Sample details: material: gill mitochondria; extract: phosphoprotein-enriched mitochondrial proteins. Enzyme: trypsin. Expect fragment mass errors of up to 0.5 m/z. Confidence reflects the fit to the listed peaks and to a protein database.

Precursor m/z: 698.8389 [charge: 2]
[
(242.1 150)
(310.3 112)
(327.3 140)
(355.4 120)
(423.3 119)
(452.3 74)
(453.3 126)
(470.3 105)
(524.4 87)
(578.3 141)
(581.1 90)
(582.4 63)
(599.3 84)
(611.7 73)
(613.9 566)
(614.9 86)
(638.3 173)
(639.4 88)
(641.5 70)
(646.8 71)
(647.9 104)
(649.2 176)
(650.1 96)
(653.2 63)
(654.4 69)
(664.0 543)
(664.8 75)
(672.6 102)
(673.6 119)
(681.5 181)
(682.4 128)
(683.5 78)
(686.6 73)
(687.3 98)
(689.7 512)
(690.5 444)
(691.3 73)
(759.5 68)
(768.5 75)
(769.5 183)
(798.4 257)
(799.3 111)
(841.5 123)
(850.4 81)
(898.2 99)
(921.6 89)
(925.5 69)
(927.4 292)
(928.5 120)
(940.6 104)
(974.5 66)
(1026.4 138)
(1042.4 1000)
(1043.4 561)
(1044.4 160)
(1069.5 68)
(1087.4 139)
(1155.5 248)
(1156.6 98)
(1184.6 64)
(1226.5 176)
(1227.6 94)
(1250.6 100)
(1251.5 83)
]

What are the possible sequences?
VAAIDEC(cam)GGTLYK (99%)

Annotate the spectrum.
* 310.3 = y2
* 423.3 = y3
* 524.4 = y4
* 638.3 = y6
* 798.4 = y7
* 927.4 = y8
* 1042.4 = y9
* 1155.5 = y10
* 578.3 = y10^2
* 1226.5 = y11
* 613.9 = y11^2
* 649.2 = y12^2
* 242.1 = b3
* 470.3 = b5
* 599.3 = b6
* 759.5 = b7
* 974.5 = b10
* 1087.4 = b11
* 1250.6 = b12
* 452.3 = b5-18
* 1069.5 = b11-18
* 327.3 = a4
* 689.7 = parent-18^2
* 639.4 = y6 isotope
* 799.3 = y7 isotope
* 928.5 = y8 isotope
* 1043.4 = y9 isotope
* 1156.6 = y10 isotope
* 1227.6 = y11 isotope
* 1251.5 = b12 isotope

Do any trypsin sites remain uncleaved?
No.

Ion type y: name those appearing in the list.
y2, y3, y4, y6, y7, y8, y9, y10, y11 and y12.